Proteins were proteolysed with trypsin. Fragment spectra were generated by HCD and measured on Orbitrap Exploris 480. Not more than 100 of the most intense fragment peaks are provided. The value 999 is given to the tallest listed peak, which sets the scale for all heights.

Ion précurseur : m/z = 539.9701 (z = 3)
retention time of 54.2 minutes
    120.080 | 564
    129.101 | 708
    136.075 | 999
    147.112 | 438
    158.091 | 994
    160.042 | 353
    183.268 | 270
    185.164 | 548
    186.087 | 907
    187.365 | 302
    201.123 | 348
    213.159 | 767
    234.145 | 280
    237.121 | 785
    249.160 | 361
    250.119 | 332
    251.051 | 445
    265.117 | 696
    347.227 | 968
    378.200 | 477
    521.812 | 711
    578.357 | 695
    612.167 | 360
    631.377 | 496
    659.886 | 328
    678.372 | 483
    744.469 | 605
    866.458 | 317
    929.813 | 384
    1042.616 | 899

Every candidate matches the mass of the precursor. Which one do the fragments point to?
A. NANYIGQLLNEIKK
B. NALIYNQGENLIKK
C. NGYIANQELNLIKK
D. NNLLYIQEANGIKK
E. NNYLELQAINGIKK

A. Matches among the b and y ions: 8 for A, 3 for B, 1 for C, 1 for D and 1 for E.

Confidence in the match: 0.99
Identified fragments:
| m/z | ion |
|---|---|
| 136.075 | Imm-Y |
| 158.091 | a2 |
| 186.087 | b2 |
| 1042.616 | y9 |
| 521.812 | y9++ |
| 129.101 | y1-H2O |
| 578.357 | y10++ |
| 744.469 | y6 |
| 631.377 | y5 |
| 147.112 | y1 |
| 659.886 | y11++ |